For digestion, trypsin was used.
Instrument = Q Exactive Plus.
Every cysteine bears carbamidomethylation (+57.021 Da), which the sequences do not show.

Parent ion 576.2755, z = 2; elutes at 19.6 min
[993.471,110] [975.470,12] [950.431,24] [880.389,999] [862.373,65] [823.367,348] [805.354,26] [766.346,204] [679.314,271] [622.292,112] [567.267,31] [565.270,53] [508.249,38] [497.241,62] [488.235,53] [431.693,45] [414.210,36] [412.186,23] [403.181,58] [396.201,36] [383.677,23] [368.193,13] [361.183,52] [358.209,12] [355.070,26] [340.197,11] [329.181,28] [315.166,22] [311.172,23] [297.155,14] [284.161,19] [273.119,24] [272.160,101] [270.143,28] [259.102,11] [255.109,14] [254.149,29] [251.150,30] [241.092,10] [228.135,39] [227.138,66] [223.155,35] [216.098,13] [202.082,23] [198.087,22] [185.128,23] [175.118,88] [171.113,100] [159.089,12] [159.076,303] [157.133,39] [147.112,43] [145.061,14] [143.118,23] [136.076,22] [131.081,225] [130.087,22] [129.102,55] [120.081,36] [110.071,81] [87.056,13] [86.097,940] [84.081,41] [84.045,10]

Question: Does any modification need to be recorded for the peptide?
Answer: The answer is no.

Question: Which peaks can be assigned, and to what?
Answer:
m/z 84.045: imm(E-H2O)
m/z 86.097: imm(L/I)
m/z 120.081: imm(F)
m/z 131.081: a2
m/z 143.118: internal-LG-CO
m/z 145.061: internal-GS
m/z 157.133: internal-AL-CO
m/z 159.076: b2
m/z 171.113: internal-LG
m/z 175.118: y1
m/z 185.128: internal-AL
m/z 202.082: internal-GGS
m/z 228.135: internal-LGG
m/z 254.149: b3-H2O
m/z 259.102: internal-GGSG
m/z 272.160: b3
m/z 311.172: b4-H2O
m/z 315.166: internal-LGGS
m/z 329.181: b4
m/z 361.183: y3
m/z 368.193: b5-H2O
m/z 383.677: y8²⁺
m/z 403.181: y9-H2O²⁺
m/z 412.186: y9²⁺
m/z 431.693: y10-H2O²⁺
m/z 488.235: y11-H2O²⁺
m/z 497.241: y11²⁺
m/z 508.249: y4
m/z 565.270: y5
m/z 567.267: p-H2O²⁺
m/z 622.292: y6
m/z 679.314: y7
m/z 766.346: y8
m/z 805.354: y9-H2O
m/z 823.367: y9
m/z 862.373: y10-H2O
m/z 880.389: y10
m/z 975.470: y11-H2O
m/z 993.471: y11

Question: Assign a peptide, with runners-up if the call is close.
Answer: SALGGSGGGFGER
ID confidence: 99%
Also possible: none close

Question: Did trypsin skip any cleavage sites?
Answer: None were missed.

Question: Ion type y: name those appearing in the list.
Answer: y1, y3, y4, y5, y6, y7, y8, y9, y10 and y11.